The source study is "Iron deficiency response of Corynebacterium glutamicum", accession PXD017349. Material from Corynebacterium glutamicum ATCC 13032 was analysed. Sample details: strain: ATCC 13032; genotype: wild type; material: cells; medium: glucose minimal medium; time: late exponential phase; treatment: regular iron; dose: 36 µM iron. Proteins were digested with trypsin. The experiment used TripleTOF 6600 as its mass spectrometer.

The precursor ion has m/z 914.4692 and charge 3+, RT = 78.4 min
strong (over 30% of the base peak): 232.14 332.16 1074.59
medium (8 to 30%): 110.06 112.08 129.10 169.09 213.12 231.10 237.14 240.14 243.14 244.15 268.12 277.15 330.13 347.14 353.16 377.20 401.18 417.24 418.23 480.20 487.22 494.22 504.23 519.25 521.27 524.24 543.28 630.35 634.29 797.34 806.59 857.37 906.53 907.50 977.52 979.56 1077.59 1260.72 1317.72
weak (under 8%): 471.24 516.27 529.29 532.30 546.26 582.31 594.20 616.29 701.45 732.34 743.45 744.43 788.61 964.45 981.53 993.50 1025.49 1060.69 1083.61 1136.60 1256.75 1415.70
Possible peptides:
  SKDTTTYQGVTEIGSVPAYLVLADGR [0.90]
Elemental formula: C120H193N31O42
Calculated monoisotopic mass: 2740.3919 Da
Precursor error: -2.2 ppm
Matched intensity: 37%
Bond coverage: 7 of 25
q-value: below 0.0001
From protein: Carbamoyl phosphate synthase small chain (carA, P58893)
Taxon: Corynebacterium glutamicum
Peak identities:
  232.14 y2+
  630.35 y6+
  743.45 y7+
  977.52 y9+
  1074.59 y10+
  1317.72 y13+
  634.29 b6+
  401.18 y4-NH3+
  529.29 y10-NH3++
  616.29 b6-H2O+
  964.45 b9-H2O+
  732.34 b14-H2O++
  332.16 internal-PAY